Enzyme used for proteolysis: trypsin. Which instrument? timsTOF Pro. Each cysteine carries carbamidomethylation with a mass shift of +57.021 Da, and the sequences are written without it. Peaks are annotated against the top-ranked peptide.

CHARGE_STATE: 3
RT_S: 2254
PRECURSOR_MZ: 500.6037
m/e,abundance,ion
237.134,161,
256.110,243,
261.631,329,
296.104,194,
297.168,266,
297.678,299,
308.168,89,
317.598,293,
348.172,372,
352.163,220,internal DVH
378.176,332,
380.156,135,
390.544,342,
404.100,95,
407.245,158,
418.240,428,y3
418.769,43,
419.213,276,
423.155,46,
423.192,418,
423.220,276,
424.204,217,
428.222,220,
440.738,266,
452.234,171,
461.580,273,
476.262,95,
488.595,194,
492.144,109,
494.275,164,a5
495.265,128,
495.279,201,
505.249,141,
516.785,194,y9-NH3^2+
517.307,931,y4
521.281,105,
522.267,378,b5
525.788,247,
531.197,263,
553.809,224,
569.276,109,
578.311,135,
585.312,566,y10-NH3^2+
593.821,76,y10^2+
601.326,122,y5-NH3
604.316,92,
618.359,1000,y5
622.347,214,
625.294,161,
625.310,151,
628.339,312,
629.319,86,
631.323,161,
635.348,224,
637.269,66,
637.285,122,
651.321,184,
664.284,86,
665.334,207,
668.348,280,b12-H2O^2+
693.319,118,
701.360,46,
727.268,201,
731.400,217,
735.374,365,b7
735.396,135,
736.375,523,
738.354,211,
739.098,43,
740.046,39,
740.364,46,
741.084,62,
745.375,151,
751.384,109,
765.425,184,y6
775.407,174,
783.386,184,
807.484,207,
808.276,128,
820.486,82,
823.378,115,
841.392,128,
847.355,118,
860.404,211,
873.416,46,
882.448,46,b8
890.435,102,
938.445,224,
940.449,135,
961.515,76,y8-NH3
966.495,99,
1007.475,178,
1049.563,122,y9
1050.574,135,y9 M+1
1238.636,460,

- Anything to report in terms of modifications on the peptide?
  Negative.

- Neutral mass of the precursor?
  1498.789 Da, i.e. (m/z − 1.00728) × 3.

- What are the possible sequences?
  VDVHAVNFTVDRK (prob. 0.99)

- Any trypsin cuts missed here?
  The sequence shows 1: after R12.